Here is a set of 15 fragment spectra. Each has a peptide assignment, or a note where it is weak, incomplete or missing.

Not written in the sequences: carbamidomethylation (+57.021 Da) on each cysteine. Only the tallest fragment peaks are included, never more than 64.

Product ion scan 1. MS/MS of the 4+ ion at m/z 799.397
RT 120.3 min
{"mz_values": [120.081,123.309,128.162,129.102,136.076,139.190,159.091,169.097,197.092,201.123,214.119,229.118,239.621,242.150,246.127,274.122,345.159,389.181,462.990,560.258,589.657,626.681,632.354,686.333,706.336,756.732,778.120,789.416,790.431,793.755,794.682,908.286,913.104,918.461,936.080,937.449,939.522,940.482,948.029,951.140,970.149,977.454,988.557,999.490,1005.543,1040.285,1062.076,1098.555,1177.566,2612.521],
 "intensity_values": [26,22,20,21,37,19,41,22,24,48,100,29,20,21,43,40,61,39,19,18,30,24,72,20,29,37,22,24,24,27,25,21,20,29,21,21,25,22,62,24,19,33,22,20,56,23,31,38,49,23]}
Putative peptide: VNMVGEEIRSLQANIESFSLQYHECLK, probability 60%
Neutral mass: 3193.559 Da
Fragment annotation:
mz,ion
214.119,b2
345.159,b3
1177.566,y9
136.076,Imm-Y
977.454,y7
706.336,y11++
120.081,Imm-F
197.092,b2-NH3
129.102,y1-H2O
686.333,y5

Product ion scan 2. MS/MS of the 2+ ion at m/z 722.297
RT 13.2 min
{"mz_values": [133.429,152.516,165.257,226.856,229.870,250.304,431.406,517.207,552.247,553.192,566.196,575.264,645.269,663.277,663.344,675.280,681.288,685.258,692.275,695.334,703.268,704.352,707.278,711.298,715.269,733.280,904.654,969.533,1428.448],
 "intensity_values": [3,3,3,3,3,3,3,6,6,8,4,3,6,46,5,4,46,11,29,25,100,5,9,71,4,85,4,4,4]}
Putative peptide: no peptide assigned
Neutral mass: 1442.579 Da

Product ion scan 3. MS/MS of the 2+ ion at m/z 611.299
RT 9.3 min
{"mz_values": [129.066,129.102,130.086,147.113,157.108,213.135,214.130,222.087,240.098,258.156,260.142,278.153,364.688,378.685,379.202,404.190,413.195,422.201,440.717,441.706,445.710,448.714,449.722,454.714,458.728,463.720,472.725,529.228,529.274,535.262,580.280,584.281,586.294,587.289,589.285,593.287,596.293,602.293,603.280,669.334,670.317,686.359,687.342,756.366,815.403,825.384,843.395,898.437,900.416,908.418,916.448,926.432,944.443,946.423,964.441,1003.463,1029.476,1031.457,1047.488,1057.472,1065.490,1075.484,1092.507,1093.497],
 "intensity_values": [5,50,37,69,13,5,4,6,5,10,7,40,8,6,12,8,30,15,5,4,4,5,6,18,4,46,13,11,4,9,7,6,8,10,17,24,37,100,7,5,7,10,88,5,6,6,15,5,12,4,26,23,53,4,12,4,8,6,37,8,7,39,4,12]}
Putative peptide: no reliable match
Neutral mass: 1220.583 Da

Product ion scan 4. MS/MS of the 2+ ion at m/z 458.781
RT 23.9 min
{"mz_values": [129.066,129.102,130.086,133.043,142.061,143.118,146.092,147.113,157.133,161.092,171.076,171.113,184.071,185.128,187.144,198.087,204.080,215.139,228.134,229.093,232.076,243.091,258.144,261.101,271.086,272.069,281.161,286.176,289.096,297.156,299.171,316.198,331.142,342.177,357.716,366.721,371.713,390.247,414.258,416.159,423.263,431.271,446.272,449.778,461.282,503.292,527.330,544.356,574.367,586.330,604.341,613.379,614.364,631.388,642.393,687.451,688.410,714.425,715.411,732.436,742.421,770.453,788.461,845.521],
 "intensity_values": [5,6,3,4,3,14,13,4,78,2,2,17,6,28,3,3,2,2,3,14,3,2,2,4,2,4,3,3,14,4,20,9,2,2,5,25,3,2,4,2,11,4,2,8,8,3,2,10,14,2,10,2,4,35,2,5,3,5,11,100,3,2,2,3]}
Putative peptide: ALTSLRQK, probability 95%
Modified residues: none; Backbone bonds with an ion: 7 of 7; Protein: Eukaryotic translation initiation factor 3 subunit C (LOC113503061, A0A7E5WK01); Neutral mass: 915.547 Da
Fragment annotation:
mz,ion
732.436,y6
157.133,a2
631.388,y5
185.128,b2
366.721,y6++
423.263,y7++
715.411,y6-NH3
544.356,y4
316.198,y5++
449.778,parent-H2O++
129.102,y1-H2O
357.716,y6-H2O++
714.425,y6-H2O
431.271,y3
414.258,y7-H2O++
147.113,y1
614.364,y5-NH3
845.521,y7
286.176,b3
130.086,y1-NH3
187.144,internal-LT-CO
527.330,y4-NH3
215.139,internal-LT
613.379,y5-H2O
642.393,b6
258.144,y2-NH3
770.453,b7

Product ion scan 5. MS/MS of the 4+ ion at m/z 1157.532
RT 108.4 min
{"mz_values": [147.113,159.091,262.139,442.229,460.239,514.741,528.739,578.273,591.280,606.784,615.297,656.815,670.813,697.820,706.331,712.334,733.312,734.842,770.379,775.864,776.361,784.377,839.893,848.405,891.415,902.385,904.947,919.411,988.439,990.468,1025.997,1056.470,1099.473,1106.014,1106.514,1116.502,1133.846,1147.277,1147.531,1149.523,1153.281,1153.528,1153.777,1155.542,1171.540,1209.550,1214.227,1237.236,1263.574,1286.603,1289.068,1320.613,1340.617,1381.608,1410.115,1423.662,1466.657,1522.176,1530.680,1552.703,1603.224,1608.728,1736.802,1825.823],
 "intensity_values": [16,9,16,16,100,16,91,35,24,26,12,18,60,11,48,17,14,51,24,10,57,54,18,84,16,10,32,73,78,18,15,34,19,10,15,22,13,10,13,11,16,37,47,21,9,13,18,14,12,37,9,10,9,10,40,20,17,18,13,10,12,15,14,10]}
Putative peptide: no peptide assigned
Neutral mass: 4626.099 Da

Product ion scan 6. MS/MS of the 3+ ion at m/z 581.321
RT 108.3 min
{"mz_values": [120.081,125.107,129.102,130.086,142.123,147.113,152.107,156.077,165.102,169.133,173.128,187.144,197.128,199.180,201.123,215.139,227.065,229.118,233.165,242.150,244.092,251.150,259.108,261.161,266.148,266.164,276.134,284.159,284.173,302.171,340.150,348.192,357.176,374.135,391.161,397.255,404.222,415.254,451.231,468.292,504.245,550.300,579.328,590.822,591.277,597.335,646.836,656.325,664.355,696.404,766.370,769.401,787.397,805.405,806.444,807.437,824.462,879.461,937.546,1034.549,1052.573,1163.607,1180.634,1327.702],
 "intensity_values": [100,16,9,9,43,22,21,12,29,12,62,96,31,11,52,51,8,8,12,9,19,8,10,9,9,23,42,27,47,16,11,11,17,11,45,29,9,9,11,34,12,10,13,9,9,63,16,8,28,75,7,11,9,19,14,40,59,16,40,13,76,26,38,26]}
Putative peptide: unassigned
Neutral mass: 1740.941 Da

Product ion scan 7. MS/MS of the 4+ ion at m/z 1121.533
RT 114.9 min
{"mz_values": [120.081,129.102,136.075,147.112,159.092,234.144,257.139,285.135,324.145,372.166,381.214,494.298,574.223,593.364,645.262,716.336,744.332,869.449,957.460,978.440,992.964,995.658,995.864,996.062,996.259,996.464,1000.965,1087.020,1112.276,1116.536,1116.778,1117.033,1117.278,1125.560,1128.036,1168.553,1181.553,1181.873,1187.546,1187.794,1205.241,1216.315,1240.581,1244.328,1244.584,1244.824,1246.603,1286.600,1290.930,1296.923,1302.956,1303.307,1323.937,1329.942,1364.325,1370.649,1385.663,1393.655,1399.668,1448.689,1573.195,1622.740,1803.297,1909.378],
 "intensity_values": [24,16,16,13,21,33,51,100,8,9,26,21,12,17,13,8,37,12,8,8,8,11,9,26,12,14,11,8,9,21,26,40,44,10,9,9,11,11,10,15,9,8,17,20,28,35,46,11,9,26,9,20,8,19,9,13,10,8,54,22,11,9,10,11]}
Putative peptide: unidentified
Neutral mass: 4482.103 Da

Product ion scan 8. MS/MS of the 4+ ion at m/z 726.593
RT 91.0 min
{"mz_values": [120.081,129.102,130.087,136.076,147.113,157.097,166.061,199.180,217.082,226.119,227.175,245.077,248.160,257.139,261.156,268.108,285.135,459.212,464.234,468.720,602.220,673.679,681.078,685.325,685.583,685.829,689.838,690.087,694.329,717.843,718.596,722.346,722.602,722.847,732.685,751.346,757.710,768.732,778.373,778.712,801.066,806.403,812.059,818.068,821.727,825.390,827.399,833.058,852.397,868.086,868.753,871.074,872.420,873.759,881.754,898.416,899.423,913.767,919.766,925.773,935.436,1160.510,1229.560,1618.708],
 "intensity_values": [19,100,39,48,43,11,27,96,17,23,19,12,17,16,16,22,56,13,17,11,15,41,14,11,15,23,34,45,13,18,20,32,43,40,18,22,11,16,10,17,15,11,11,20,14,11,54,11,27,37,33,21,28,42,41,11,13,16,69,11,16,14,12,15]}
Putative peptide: none found
Neutral mass: 2902.343 Da

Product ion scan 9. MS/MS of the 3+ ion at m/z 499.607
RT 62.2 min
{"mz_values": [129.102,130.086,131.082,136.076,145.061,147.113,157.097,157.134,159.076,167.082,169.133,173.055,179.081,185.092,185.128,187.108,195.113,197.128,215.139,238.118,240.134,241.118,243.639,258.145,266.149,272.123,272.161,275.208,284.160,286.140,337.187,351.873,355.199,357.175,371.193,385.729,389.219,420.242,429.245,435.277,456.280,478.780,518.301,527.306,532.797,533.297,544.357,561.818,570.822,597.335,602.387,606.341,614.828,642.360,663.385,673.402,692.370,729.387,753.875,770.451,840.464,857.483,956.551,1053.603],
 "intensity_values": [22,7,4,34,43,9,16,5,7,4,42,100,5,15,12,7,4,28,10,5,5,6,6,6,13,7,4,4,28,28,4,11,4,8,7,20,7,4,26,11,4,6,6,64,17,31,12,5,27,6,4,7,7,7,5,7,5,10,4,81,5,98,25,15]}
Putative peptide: no peptide assigned
Neutral mass: 1495.799 Da

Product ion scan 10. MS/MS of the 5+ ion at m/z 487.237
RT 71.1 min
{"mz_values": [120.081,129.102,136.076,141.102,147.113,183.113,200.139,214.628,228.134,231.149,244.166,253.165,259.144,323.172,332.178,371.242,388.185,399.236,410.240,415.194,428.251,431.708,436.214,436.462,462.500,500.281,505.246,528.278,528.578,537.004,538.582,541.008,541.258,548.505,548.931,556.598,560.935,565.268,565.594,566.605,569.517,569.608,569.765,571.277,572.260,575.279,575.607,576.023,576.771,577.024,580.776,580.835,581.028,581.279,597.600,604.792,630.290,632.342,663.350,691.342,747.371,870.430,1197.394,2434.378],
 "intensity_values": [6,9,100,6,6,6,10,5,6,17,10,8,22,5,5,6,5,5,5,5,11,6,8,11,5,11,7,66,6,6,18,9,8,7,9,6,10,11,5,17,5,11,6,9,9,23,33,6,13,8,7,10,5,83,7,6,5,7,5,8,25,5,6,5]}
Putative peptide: no confident match
Neutral mass: 2431.149 Da

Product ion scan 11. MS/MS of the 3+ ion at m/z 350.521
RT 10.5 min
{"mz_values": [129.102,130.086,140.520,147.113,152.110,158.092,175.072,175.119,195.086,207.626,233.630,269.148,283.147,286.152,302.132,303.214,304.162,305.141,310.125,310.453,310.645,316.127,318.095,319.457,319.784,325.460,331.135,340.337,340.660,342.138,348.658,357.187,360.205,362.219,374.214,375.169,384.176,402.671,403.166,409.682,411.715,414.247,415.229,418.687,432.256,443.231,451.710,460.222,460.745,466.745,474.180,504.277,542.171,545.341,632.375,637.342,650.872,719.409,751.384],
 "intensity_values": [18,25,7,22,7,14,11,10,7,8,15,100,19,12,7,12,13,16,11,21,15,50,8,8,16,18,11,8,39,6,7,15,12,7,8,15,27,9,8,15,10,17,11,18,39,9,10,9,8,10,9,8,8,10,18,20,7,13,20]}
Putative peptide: unidentified
Neutral mass: 1048.541 Da

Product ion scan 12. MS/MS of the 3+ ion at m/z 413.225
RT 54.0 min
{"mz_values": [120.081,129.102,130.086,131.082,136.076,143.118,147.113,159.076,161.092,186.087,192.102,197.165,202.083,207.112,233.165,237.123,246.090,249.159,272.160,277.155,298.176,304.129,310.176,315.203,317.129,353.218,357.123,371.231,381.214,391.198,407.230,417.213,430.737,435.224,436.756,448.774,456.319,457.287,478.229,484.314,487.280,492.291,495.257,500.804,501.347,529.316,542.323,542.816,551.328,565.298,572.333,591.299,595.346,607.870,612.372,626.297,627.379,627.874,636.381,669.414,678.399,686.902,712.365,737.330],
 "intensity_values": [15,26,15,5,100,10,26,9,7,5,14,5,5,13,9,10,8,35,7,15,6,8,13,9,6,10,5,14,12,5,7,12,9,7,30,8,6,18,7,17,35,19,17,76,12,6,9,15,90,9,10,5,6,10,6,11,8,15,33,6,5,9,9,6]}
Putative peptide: KLELQMNAYK, probability 99%
Modified residues: none; Backbone bonds with an ion: 7 of 9; Protein: PTB domain-containing adapter protein ced-6 isoform X1 (LOC113504275, A0A7E5WNI0); Neutral mass: 1236.653 Da
Fragment annotation:
mz,ion
136.076,Imm-Y
129.102,y1-H2O
147.113,y1
495.257,y4
484.314,b4
130.086,y1-NH3
371.231,b3
310.176,y2
381.214,y3
626.297,y5
353.218,b3-H2O
478.229,y4-NH3
317.129,internal-MNA
456.319,a4
595.346,b5-NH3
737.330,y6-NH3
298.176,b5-NH3++
612.372,b5

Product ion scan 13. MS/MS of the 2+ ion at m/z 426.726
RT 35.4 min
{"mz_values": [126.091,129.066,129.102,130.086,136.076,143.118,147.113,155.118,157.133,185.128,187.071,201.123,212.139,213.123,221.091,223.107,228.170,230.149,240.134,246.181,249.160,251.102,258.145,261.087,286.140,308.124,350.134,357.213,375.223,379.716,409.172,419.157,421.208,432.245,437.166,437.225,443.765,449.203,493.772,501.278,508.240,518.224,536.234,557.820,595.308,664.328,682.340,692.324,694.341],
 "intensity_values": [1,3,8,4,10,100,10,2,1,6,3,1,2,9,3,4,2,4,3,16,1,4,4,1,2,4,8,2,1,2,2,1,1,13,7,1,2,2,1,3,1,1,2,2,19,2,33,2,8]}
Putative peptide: EKSFDVK, probability 45%
Neutral mass: 851.437 Da
Fragment annotation:
mz,ion
595.308,y5
246.181,y2
147.113,y1
129.102,y1-H2O
130.086,y1-NH3
258.145,b2
230.149,a2
240.134,b2-H2O
228.170,y2-H2O

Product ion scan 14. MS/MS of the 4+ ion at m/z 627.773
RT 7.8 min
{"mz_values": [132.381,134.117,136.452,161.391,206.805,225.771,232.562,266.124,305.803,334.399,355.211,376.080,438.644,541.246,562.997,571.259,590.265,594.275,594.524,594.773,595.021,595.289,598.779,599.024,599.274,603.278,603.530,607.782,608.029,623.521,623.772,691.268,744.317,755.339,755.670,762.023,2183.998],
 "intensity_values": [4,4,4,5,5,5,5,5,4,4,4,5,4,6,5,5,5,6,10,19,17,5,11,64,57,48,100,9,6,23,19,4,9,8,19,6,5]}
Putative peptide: unknown
Neutral mass: 2507.063 Da

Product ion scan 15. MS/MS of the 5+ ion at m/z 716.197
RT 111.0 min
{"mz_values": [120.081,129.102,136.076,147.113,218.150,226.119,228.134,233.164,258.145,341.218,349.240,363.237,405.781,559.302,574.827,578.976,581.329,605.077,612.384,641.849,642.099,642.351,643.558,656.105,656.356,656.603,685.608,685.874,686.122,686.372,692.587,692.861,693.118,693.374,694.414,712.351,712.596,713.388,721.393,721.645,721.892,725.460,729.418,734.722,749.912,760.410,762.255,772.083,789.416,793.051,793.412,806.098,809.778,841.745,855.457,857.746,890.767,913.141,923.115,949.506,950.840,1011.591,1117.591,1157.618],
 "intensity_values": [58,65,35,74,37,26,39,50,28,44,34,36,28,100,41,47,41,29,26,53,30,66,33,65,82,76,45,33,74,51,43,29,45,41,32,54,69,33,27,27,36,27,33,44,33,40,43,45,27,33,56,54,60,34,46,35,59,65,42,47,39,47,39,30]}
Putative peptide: not identified
Neutral mass: 3575.949 Da

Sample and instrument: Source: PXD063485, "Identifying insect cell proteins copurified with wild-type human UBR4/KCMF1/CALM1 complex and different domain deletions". Biological source: Trichoplusia ni. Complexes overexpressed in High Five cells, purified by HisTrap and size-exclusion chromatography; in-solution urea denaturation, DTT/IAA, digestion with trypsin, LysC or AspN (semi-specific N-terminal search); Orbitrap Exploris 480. Conditions of this sample: strain: High Five cells; material: purified recombinant human UBR4/KCMF1/CALM1 complex with copurified insect proteins; extract: HisTrap affinity and size-exclusion purification. The proteins underwent trypsin digestion. Note that the data were acquired on Orbitrap Exploris 480 with HCD fragmentation.